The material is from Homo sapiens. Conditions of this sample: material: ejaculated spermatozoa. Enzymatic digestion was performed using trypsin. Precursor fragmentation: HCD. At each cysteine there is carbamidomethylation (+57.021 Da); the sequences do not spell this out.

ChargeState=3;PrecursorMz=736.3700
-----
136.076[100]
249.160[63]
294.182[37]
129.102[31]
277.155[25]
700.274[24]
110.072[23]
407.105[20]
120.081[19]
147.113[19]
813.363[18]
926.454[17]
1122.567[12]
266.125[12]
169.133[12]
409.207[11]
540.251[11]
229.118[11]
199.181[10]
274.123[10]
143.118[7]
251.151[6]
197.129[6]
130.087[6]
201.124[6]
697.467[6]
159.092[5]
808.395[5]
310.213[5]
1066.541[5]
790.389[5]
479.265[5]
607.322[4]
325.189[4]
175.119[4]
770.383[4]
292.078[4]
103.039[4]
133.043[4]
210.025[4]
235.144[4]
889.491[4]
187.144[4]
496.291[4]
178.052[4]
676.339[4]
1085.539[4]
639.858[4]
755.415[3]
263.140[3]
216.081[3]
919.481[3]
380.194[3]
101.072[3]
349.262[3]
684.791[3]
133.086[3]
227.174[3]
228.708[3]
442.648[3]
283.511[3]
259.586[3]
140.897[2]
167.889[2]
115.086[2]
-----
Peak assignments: [(101.072, "imm. Q"), (110.072, "imm. H"), (120.081, "imm. F"), (129.102, "y1-H2O+"), (130.087, "y1-NH3+"), (133.043, "imm. C(cam)"), (136.076, "imm. Y"), (147.113, "y1+"), (169.133, "internal-PV-CO"), (197.129, "internal-PV"), (199.181, "internal-LI-CO"), (201.124, "internal-VE-CO"), (227.174, "internal-LI"), (229.118, "internal-VE"), (235.144, "internal-YV-CO"), (249.160, "a2+"), (251.151, "internal-LH"), (263.140, "internal-YV"), (266.125, "internal-HQ"), (274.123, "internal-IC"), (277.155, "b2+"), (292.078, "internal-CM"), (294.182, "y2+"), (310.213, "internal-PVL"), (380.194, "internal-ELH"), (407.105, "internal-CMD"), (409.207, "y3+"), (479.265, "internal-VELH"), (540.251, "y4+"), (700.274, "y5+"), (755.415, "b6+"), (813.363, "y6+"), (926.454, "y7+"), (1085.539, "b9+"), (1122.567, "y9+")]
Peptide: IYVELHQN[Deamidated]SPVLICMDFK, 40% or IYVELHQ[Deamidated]NSPVLICMDFK, 35% or IYVELHQNSPVLICMDFK as its M+1 isotope, 25%
Protein match: Zona pellucida-binding protein 2 (ZPBP2, Q6X784)
Protein's organism: Homo sapiens
Observed mass: 2206.088 Da